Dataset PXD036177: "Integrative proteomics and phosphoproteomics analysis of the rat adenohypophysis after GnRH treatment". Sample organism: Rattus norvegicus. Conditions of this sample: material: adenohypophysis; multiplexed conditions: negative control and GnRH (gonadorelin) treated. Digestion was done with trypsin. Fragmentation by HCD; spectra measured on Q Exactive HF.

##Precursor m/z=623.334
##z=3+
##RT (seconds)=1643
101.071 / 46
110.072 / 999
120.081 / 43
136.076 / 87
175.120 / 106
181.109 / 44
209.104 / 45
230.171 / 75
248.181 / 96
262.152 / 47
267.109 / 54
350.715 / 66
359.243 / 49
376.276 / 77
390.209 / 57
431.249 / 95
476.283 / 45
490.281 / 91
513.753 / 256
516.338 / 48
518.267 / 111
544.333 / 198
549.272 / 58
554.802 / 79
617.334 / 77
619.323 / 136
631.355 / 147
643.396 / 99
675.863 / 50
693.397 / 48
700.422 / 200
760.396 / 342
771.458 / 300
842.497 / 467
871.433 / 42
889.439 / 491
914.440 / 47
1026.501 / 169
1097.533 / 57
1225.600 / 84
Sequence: [+229.1629]-SNLVGAAHEELQQSR
Conf.: very strong
Chemical formula: C75[13C]4H131N24[15N]O27
Monoisotopic mass: 1866.9751 Da
Intensity explained: 90%
Cleavages seen: 13 of 14
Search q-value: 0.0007
Order taken from the database: S1-N2
Matched peaks:
- 101.071: imm. Q
- 110.072: imm. H
- 175.120: y1
- 181.109: internal-AH-CO
- 209.104: internal-AH
- 230.171: whole tag
- 262.152: y2
- 267.109: internal-HE
- 390.209: y3
- 431.249: b2
- 490.281: b8^2
- 513.753: y8^2
- 516.338: a3
- 518.267: y4
- 544.333: b3
- 549.272: y9^2
- 554.802: b9^2
- 617.334: p-H2O^3
- 619.323: b10^2
- 631.355: y5
- 643.396: b4
- 675.863: b11^2
- 700.422: b5
- 760.396: y6
- 771.458: b6
- 842.497: b7
- 871.433: y7-H2O
- 889.439: y7
- 1026.501: y8
- 1097.533: y9
- 1225.600: y11